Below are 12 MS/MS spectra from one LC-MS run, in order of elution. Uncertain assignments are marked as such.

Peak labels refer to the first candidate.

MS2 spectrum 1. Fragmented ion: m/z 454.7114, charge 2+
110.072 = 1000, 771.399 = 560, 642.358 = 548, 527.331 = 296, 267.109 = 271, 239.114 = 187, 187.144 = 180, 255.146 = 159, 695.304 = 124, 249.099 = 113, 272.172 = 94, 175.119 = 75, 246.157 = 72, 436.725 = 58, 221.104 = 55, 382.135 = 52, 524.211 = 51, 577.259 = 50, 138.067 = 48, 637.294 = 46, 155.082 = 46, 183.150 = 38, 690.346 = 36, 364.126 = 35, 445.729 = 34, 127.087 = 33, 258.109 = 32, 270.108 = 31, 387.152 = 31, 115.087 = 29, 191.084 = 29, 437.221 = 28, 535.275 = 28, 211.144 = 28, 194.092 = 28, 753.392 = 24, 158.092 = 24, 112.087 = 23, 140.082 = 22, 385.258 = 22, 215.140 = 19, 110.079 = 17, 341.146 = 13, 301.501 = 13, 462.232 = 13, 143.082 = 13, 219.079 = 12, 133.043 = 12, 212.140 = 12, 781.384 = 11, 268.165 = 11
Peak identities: 175.119 = y1 +R; 246.157 = y2 +A; 462.232 = y4 +TD; 577.259 = y5 +D; 690.346 = y6 +L; 219.079 = b2 +M[+15.9949]A; 158.092 = y1-NH3; 155.082 = b2-CH4SO; 268.165 = b3-CH4SO; 191.084 = a2; 112.087 = immonium R-NH3
Matches:
  M[+15.9949]ALDTDAR [80%]

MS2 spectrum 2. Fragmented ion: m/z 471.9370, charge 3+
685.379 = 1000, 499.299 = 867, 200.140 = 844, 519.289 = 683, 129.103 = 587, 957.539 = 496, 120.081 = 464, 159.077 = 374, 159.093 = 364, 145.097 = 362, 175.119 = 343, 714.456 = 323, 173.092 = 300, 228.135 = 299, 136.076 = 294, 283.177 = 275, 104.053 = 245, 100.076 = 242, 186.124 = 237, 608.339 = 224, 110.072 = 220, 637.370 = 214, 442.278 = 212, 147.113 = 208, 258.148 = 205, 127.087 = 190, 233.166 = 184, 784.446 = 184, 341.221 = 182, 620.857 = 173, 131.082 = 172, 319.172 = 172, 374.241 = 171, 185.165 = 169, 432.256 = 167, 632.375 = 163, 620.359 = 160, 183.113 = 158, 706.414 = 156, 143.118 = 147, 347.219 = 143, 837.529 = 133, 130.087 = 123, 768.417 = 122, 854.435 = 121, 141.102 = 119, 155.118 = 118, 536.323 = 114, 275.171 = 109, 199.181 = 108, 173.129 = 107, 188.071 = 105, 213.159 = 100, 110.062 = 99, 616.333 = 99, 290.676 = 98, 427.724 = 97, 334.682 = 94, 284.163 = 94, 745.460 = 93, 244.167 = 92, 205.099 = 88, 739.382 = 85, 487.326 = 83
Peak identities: 175.119 = y1 +R; 319.172 = y3 +SG; 432.256 = y4 +L; 519.289 = y5 +S; 632.375 = y6 +I; 745.460 = y7 +I; 957.539 = y9 +PD; 620.359 = y12^2 +PGK; 173.092 = b2 +AT; 228.135 = b5^2 +PGK; 145.097 = a2; 258.148 = internal LSG; 283.177 = internal PGK; 608.339 = internal PGKPDI; 620.857 = y12^2 isotope
Matches:
  ATPGKPDIISLSGR isolated at M+2 [99%]
Modified residues: none
Formula: C61H106N18O20
Bonds covered: 8 of 13
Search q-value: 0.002
Source protein: Serine/threonine-protein kinase 10 (STK10, F1NBT0)
Residues the ladder does not order: A1-T2, P3-K5, P6-D7, S12-G13

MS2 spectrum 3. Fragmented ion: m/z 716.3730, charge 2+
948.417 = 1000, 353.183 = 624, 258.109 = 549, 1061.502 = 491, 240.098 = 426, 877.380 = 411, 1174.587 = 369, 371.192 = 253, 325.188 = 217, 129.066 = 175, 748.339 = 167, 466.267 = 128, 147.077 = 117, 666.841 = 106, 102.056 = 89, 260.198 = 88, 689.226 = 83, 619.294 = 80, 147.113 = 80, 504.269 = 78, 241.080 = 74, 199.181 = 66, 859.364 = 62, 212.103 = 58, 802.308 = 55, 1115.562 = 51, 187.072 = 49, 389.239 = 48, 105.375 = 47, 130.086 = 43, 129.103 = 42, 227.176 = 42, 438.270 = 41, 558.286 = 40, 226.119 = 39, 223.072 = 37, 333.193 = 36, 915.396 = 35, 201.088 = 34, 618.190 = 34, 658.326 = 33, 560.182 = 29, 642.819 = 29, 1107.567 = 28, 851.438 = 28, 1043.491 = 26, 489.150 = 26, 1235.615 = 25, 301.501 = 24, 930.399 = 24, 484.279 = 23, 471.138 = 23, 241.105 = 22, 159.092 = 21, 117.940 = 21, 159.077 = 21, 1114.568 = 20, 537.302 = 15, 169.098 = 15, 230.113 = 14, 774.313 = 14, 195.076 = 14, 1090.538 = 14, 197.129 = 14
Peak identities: 147.113 = y1 +K; 333.193 = y2 +W; 851.438 = y7; 1107.567 = y9 +QQ; 1235.615 = y10 +Q; 666.841 = y11^2 +P; 197.129 = b2 +VP; 325.188 = b3 +Q; 129.103 = y1-H2O; 130.086 = y1-NH3; 1090.538 = y9-NH3; 658.326 = y11-NH3^2; 159.092 = immonium W
Matches:
  VPQQQGIQGYWK [65%]
  QQMERQNKELK [10%]
The evidence is split between these peptides.

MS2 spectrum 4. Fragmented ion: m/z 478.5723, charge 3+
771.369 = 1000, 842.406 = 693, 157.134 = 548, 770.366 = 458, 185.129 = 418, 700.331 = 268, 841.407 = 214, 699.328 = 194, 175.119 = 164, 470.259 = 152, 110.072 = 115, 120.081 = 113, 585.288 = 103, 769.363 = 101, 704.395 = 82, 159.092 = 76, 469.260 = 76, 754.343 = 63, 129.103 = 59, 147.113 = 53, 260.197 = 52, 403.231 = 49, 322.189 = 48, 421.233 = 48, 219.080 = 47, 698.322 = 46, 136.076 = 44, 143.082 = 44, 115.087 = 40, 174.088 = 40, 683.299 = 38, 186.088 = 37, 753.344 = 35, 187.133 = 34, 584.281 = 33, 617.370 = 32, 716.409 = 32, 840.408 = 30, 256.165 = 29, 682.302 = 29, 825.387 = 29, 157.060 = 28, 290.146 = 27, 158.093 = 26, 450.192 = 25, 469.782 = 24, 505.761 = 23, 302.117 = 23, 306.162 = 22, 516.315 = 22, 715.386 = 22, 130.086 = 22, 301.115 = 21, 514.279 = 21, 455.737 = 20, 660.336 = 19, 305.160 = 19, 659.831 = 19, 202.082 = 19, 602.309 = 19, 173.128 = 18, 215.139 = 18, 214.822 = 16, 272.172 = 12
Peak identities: 175.119 = y1 +R; 290.146 = y2 +D; 403.231 = y3 +I; 516.315 = y4 +L; 617.370 = y5 +T; 704.395 = y6 +S; 421.233 = y7^2 +H; 659.831 = y11^2; 202.082 = b2 +NS; 158.093 = y1-NH3; 505.761 = y8-NH3^2; 450.192 = b8-H2O^2; 174.088 = a2; 110.072 = immonium H; 120.081 = immonium F; 159.092 = immonium W; 660.336 = y11^2 isotope
Matches:
  NSGFWHSTLIDR isolated at M+1 [90%]
Modified residues: none
Formula: C64H93N19O19
Bonds covered: 9 of 11
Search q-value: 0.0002
Residues the ladder does not order: G3-W5

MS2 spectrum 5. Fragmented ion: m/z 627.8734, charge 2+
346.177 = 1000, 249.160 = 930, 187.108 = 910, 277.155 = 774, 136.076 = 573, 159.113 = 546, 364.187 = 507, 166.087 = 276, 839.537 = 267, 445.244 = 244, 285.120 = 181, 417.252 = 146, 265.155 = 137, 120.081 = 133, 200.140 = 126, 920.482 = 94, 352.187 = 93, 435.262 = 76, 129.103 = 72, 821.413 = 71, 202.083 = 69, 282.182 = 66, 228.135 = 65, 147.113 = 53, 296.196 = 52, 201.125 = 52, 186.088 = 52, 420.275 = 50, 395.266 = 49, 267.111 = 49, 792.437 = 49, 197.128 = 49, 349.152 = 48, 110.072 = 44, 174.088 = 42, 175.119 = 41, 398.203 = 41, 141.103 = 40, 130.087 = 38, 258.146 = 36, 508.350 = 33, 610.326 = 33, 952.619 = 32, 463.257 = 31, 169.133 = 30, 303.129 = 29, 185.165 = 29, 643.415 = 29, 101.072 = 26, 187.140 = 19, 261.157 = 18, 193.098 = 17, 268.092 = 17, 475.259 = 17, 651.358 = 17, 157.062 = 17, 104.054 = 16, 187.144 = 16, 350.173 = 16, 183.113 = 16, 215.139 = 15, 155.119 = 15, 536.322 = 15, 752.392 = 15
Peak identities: 147.113 = y1 +K; 261.157 = y2 +N; 643.415 = y6; 839.537 = y8 +PV; 420.275 = y8^2; 952.619 = y9 +L; 202.083 = b2 +NS; 303.129 = b3 +T; 129.103 = y1-H2O; 130.087 = y1-NH3; 285.120 = b3-H2O; 398.203 = b4-H2O; 174.088 = a2
Matches:
  NSTLPVVVLANK [70%]

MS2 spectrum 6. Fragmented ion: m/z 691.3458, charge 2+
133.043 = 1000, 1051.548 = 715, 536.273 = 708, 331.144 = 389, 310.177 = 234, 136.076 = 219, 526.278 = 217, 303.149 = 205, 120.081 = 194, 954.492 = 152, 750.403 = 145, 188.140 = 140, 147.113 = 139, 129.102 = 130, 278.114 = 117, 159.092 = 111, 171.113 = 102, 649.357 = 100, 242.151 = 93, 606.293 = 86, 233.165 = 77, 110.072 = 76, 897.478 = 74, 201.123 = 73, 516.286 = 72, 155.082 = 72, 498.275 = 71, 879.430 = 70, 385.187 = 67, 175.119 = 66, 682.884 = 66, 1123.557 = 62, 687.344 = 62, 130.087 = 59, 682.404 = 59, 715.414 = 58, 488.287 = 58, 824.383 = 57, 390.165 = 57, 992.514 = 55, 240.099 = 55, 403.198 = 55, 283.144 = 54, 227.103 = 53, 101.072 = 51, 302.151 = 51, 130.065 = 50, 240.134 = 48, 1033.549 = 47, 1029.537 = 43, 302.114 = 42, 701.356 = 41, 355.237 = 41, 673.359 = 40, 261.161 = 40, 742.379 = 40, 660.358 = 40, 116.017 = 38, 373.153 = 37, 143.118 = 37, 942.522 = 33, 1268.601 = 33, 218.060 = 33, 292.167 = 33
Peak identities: 147.113 = y1 +K; 310.177 = y2 +Y; 536.273 = y4 +PE; 649.357 = y5 +L; 750.403 = y6 +T; 897.478 = y7 +F; 954.492 = y8 +G; 1051.548 = y9 +P; 526.278 = y9^2; 606.293 = y10^2 +C[+57.0215]; 1268.601 = y11 +G; 171.113 = b2 +LG; 331.144 = b3 +C[+57.0215]; 129.102 = y1-H2O; 130.087 = y1-NH3; 292.167 = y2-H2O; 143.118 = a2; 303.149 = a3; 155.082 = internal PG; 218.060 = internal GC[+57.0215]; 227.103 = internal PE; 302.151 = internal PGF; 390.165 = internal PEY; 403.198 = internal PGFT; 516.286 = internal PGFTL; 120.081 = immonium F; 133.043 = immonium C(cam); 136.076 = immonium Y
Matches:
  LGC[+57.0215]PGFTLPEYK [99%]
Modified residues: carbamidomethylation on C3
Formula: C64H96N14O18S
Bonds covered: 10 of 11
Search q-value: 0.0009
Residues the ladder does not order: P9-E10

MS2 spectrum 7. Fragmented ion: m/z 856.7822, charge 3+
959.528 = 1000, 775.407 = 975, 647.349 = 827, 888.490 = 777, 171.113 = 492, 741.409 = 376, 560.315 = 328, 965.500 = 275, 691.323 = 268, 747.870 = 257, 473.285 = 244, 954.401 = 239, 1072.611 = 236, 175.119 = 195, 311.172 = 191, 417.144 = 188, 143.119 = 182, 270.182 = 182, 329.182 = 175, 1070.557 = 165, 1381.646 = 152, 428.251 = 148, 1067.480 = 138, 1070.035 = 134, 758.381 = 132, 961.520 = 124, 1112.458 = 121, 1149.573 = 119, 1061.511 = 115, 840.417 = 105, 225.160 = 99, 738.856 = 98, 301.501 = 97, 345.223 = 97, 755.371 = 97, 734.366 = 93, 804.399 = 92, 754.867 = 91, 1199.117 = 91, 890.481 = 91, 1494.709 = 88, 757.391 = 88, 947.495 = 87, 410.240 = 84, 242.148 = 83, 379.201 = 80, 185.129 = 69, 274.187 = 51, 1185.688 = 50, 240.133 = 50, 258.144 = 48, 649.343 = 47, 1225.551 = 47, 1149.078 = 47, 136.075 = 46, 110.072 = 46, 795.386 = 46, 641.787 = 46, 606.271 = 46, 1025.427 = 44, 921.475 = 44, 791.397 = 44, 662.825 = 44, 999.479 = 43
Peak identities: 175.119 = y1 +R; 274.187 = y2 +V; 345.223 = y3 +A; 473.285 = y5 +GA; 560.315 = y6 +S; 647.349 = y7 +S; 775.407 = y8 +Q; 888.490 = y9 +L; 959.528 = y10 +A; 1072.611 = y11 +L; 1185.688 = y12 +L; 1070.035 = y21^2; 1149.078 = y23^2 +SA; 171.113 = b2 +VA; 270.182 = b3 +V; 428.251 = b5 +SA; 965.500 = b10; 1381.646 = b14; 691.323 = b14^2; 1494.709 = b15 +L; 747.870 = b15^2; 804.399 = b16^2 +L; 757.391 = y8-H2O; 758.381 = y8-NH3; 379.201 = y8-H2O^2; 410.240 = b5-H2O; 947.495 = b10-H2O; 738.856 = b15-H2O^2; 143.119 = a2; 185.129 = internal LA; 240.133 = internal AVS-H2O; 242.148 = internal LQ; 258.144 = internal AVS; 311.172 = internal LQS-H2O; 329.182 = internal LQS; 417.144 = internal PM[+15.9949]GD; 110.072 = immonium H; 1149.573 = y23^2 isotope
Matches:
  VAVSAPTHTTPM[+15.9949]GDLLALQSSGAAVR isolated at M+2 [99%]
Modified residues: oxidation on M12
Formula: C109H184N32O37S
Bonds covered: 15 of 25
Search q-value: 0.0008
Source protein: 5'-3' exonuclease PLD3 (PLD3, A0A8V0Y661)
Residues the ladder does not order: V1-A2, S4-A5, P6-T10, P11-D14, G22-A23

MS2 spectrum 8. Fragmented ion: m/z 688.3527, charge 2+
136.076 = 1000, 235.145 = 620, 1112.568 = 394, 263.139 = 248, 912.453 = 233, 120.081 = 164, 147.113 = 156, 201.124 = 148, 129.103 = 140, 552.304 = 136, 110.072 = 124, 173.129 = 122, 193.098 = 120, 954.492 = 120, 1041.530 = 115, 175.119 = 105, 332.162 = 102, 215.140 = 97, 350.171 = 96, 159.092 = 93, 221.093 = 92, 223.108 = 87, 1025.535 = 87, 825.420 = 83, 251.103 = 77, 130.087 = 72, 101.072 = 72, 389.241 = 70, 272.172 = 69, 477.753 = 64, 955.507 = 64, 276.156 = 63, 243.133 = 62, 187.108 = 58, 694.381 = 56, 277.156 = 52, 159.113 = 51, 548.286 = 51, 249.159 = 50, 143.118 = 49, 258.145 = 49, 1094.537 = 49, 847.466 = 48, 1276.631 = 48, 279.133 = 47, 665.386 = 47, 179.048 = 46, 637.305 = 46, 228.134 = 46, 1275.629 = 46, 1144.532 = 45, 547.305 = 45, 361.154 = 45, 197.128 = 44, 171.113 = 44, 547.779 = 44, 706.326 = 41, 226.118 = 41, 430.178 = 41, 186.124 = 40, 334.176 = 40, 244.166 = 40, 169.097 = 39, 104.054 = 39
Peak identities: 147.113 = y1 +K; 276.156 = y2 +E; 389.241 = y3 +L; 552.304 = y4 +Y; 665.386 = y5 +I; 825.420 = y6 +C[+57.0215]; 912.453 = y7 +S; 1025.535 = y8 +L; 1112.568 = y9 +S; 1275.629 = y10 +Y; 263.139 = b2 +VY; 350.171 = b3 +S; 129.103 = y1-H2O; 130.087 = y1-NH3; 258.145 = y2-H2O; 547.779 = y9-H2O^2; 332.162 = b3-H2O; 235.145 = a2; 173.129 = internal SL-CO; 201.124 = internal SL; 215.140 = internal LE-CO; 223.108 = internal YS-CO; 243.133 = internal LE; 249.159 = internal IY-CO; 251.103 = internal YS; 277.156 = internal IY; 361.154 = internal LSC[+57.0215]; 136.076 = immonium Y; 548.286 = y9-H2O^2 isotope; 1276.631 = y10 isotope
Matches:
  VYSLSC[+57.0215]IYLEK isolated at M+1 [99%]
Modified residues: carbamidomethylation on C6
Formula: C63H99N13O19S
Bonds covered: 10 of 10
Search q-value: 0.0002
Source protein: Desmoplakin spectrin-like domain-containing protein (LOC107050955, A0A8V0Y0I0)
Residues the ladder does not order: none

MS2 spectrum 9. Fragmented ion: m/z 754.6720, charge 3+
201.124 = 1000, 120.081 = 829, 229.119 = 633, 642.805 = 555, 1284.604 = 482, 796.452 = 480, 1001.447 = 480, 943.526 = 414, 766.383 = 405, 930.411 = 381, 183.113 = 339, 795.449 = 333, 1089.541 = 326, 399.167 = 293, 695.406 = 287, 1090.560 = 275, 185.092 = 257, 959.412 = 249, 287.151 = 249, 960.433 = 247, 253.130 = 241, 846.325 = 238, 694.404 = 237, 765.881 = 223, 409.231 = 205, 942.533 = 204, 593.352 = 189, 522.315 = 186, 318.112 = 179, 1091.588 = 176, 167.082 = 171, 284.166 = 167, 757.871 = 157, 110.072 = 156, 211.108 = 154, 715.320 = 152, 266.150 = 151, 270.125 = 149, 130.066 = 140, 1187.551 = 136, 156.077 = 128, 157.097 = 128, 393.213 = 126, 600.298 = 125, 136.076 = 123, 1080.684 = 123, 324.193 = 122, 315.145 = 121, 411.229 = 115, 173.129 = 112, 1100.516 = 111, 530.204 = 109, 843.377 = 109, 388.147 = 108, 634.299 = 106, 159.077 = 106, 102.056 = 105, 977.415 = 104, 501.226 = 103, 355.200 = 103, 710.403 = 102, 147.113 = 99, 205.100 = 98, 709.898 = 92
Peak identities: 147.113 = y1 +K; 600.298 = y5; 715.320 = y6 +D; 843.377 = y7 +Q; 930.411 = y8 +S; 1001.447 = y9 +A; 501.226 = y9^2; 1100.516 = y10 +V; 1187.551 = y11 +S; 1284.604 = y12 +P; 642.805 = y12^2; 315.145 = b2 +QW; 977.415 = b8; 634.299 = y12-NH3^2; 399.167 = b3-NH3; 530.204 = b4-NH3; 846.325 = b7-H2O; 959.412 = b8-H2O; 287.151 = a2; 318.112 = internal MEG; 355.200 = internal GLPS; 102.056 = immonium E; 110.072 = immonium H
Matches:
  QWTMMEGLPSVASQDANMHK isolated at M+1 [90%]
Modified residues: none
Formula: C95H149N27O31S3
Bonds covered: 10 of 19
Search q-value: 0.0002
Residues the ladder does not order: Q1-W2, T3-L8, A16-H19

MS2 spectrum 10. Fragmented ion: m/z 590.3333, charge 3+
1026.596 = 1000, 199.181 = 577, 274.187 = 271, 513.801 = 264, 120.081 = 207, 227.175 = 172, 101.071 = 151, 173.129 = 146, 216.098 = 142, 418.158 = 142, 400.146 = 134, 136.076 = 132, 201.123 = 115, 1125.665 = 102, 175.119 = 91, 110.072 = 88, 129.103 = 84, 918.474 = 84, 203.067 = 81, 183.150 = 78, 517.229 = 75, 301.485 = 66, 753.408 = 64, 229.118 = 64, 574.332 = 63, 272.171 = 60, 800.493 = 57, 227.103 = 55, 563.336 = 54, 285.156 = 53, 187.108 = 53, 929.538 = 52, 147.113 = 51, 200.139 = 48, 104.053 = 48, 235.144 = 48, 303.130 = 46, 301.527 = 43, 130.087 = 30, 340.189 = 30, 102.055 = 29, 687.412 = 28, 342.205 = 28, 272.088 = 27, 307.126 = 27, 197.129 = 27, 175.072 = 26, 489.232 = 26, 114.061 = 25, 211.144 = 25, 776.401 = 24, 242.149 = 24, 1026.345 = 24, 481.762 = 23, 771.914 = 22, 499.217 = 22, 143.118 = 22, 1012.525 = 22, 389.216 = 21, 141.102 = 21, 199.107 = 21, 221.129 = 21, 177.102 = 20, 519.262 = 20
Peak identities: 175.119 = y1 +R; 274.187 = y2 +V; 389.216 = y3 +D; 574.332 = y4 +K[+57.0215]; 687.412 = y5 +I; 800.493 = y6 +L; 929.538 = y7 +E; 1026.596 = y8 +P; 513.801 = y8^2; 1125.665 = y9 +V; 563.336 = y9^2; 771.914 = y13^2; 227.175 = b2 +LL; 342.205 = b3 +D; 199.181 = a2; 175.072 = internal SS; 197.129 = internal VP; 199.107 = internal PE-CO; 201.123 = internal LD-CO; 203.067 = internal DS; 216.098 = internal SQ; 227.103 = internal PE; 229.118 = internal LD; 303.130 = internal SSQ; 340.189 = internal PEL; 418.158 = internal DSSQ; 101.071 = immonium Q; 102.055 = immonium E
Matches:
  LLDSSQVPELIK[+57.0215]DVR [75%]

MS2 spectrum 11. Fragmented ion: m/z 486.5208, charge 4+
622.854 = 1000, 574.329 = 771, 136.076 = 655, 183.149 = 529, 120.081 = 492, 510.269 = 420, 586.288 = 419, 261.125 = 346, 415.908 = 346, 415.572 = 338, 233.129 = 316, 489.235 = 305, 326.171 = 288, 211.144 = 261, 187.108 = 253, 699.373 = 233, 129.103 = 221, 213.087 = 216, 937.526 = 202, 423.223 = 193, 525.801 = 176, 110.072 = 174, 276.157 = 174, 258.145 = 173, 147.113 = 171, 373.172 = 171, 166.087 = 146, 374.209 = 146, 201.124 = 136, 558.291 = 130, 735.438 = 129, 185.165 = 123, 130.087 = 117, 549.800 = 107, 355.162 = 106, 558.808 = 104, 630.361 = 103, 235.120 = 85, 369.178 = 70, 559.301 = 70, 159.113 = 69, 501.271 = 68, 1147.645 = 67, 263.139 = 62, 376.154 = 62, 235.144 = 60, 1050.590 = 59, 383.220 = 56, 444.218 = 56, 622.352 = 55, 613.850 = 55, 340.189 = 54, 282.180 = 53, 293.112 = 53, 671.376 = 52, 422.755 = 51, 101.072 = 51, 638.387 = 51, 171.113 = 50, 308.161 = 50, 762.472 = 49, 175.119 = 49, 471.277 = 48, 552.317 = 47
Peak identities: 147.113 = y1 +K; 276.157 = y2 +E; 510.269 = y4 +PH; 1050.590 = y8; 525.801 = y8^2; 1147.645 = y9 +P; 574.329 = y9^2; 383.220 = y9^3; 622.854 = y10^2 +P; 415.572 = y10^3; 213.087 = b2 +DP; 326.171 = b3 +I; 423.223 = b4 +P; 586.288 = b5 +Y; 699.373 = b6 +L; 129.103 = y1-H2O; 130.087 = y1-NH3; 258.145 = y2-H2O; 613.850 = y10-H2O^2; 308.161 = b3-H2O; 558.291 = a5; 671.376 = a6; 183.149 = internal PI-CO; 211.144 = internal PI; 233.129 = internal PY-CO; 235.120 = internal PH; 261.125 = internal PY; 340.189 = internal PLE; 374.209 = internal IPY; 622.352 = internal PPLEK[+57.0215]; 638.387 = internal PLEK[+57.0215]L; 735.438 = internal PPLEK[+57.0215]L; 110.072 = immonium H; 136.076 = immonium Y; 415.908 = y10^3 isotope
Matches:
  DPIPYLPPLEK[+57.0215]LPHEK [65%]
  DPIPYLPPLE[+57.0215]KLPHEK [5%]
The fragments leave the site open.

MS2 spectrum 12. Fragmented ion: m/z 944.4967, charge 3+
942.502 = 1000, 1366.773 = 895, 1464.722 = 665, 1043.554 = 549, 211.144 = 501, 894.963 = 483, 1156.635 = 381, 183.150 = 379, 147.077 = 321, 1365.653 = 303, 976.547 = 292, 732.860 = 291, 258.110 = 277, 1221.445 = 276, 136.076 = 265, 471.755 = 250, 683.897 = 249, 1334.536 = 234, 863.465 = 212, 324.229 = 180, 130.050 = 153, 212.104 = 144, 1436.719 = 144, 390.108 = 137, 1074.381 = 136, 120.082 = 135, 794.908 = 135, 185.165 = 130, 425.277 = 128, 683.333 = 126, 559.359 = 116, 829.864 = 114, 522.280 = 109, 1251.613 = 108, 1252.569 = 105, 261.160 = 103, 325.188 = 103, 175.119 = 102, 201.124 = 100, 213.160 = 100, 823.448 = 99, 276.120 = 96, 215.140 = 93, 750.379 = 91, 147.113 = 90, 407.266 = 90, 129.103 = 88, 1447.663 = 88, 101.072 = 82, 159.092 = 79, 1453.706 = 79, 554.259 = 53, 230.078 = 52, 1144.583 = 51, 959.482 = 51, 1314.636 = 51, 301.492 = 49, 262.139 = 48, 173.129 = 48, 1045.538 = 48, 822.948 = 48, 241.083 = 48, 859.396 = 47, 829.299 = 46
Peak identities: 175.119 = y1 +R; 559.359 = y5; 942.502 = y9; 471.755 = y9^2; 1043.554 = y10 +T; 522.280 = y10^2; 1156.635 = y11 +I; 1366.773 = y13 +PI; 683.897 = y13^2; 213.160 = b2 +VI; 750.379 = b7; 863.465 = b8 +I; 976.547 = b9 +I; 1251.613 = b11 +C[+57.0215]D; 1365.653 = b12 +N; 683.333 = b12^2; 1464.722 = b13 +V; 732.860 = b13^2; 185.165 = a2; 1436.719 = a13; 183.150 = internal PI-CO; 211.144 = internal PI; 212.104 = internal PN; 215.140 = internal IT; 230.078 = internal DN; 324.229 = internal PII; 390.108 = internal C[+57.0215]DN; 425.277 = internal PIIT
Matches:
  VIDVEHGIIC[+57.0215]DNVPIITPNGDVVVSR isolated at M+1 [90%]
Modified residues: carbamidomethylation on C10
Formula: C123H204N34O40S
Bonds covered: 12 of 25
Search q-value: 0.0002
Source protein: ATP binding cassette subfamily D member 2 (ABCD2, A0A1D5PHR1)
Residues the ladder does not order: V1-I2, D3-G7, C10-D11, P14-I15, P18-D21, V22-S25

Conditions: Proteins were proteolysed with trypsin. For these measurements the instrument was Q Exactive and fragmentation was done by HCD.